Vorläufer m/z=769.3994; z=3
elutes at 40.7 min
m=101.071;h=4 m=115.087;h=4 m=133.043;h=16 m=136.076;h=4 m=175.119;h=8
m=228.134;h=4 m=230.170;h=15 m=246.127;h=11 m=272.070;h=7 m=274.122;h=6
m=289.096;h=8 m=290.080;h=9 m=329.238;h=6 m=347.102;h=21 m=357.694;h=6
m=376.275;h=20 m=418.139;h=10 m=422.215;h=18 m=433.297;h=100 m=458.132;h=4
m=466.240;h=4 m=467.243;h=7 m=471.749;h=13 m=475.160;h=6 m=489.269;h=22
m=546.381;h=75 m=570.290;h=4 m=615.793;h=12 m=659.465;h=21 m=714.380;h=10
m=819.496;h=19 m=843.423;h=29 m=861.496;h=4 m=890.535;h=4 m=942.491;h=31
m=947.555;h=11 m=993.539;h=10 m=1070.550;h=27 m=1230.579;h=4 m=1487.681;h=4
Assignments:
101.071 Q immonium
133.043 C(cam) immonium
228.134 internal-VQ
230.170 tag ion
246.127 internal-C(cam)I-CO
272.070 internal-C(cam)E-H2O
274.122 internal-C(cam)I
289.096 internal-QC(cam)
290.080 internal-C(cam)E
329.238 b1
347.102 internal-C(cam)EG
376.275 y1
418.139 internal-QC(cam)E
433.297 y2
475.160 internal-QC(cam)EG
489.269 b2
546.381 y3
659.465 y4
714.380 b4
819.496 y5
843.423 b5
890.535 y6
942.491 b6
947.555 y7
1070.550 b7
1230.579 b8
1487.681 b11
Sequence: (tmt)-VC(cam)PQEVQC(cam)EGAC(cam)ILGK(tmt)
Probability: 99%
Could also be: none
Mods: a TMT 6/10/11-plex tag on the N-terminus, carbamidomethylation on C2, carbamidomethylation on C8, carbamidomethylation on C12 and a TMT 6/10/11-plex tag on K16 | Formula: C91[13C]8H166N24[15N]2O30S3 | Mass error: +5.6 ppm | Explained intensity: 84% | Backbone bonds with an ion: 14 of 15 | Source protein: Glutamate synthase (NADPH), homotetrameric (gltA, A0A6P1ZBI1) | Residues: 102-117 | Observed mass: 2305.176 Da

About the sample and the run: organism=Oceanidesulfovibrio marinus. Experimental condition: run type: fraction series; strain: CS1; material: cells. The digesting enzyme was trypsin. Mass spectrometer Q Exactive Plus, fragmentation HCD.